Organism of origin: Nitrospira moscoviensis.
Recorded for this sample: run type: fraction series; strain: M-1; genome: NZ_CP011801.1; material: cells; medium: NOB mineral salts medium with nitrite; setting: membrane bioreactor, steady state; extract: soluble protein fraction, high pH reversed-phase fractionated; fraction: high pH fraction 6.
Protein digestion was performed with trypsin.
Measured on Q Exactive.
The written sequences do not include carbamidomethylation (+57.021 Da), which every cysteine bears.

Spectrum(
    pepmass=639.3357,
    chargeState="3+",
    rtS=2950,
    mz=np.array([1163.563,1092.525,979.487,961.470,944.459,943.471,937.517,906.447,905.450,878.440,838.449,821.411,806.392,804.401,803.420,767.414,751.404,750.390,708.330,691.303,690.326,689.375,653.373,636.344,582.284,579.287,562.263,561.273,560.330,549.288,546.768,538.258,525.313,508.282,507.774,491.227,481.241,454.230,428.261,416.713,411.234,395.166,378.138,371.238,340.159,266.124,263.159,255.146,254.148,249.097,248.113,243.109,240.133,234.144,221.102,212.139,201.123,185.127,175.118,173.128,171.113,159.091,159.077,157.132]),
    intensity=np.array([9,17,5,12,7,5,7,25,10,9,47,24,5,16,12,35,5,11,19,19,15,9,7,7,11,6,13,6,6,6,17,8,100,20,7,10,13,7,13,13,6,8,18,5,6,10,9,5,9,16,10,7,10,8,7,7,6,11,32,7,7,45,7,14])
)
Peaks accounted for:
525.31  y5
838.45  y8
767.41  y7
175.12  y1
821.41  b7
508.28  y5-NH3
691.30  b6-NH3
708.33  b6
378.14  b3-NH3
249.10  b2-NH3
690.33  b6-H2O
428.26  y4
562.26  b5-NH3
481.24  b9-H2O++
961.47  b9-H2O
750.39  y7-NH3
491.23  b4-NH3
248.11  b2-H2O
266.12  b2
254.15  internal GPV
878.44  b8
263.16  y5++
395.17  b3
653.37  y6
171.11  internal LG
937.52  y9
173.13  internal TV-CO
636.34  y6-NH3
243.11  internal NQ
159.08  internal GT
579.29  b5
201.12  internal TV
561.27  b5-H2O
411.23  y4-NH3
340.16  internal NQP
979.49  b9
371.24  y3
Peptide call: QHELAELGTVANQPGPVR
Confidence in the match: secure, 99%
Mods: none; Precursor error: -3.1 ppm; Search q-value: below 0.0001; Stretches of unproven order: Q1-H2, L4-A5, P16-V17
Further peaks fit a co-eluting peptide: IAWTDEAWKR [z=2] - b2 185.13, y4 560.33, y5 689.38, y6 804.40, y7 905.45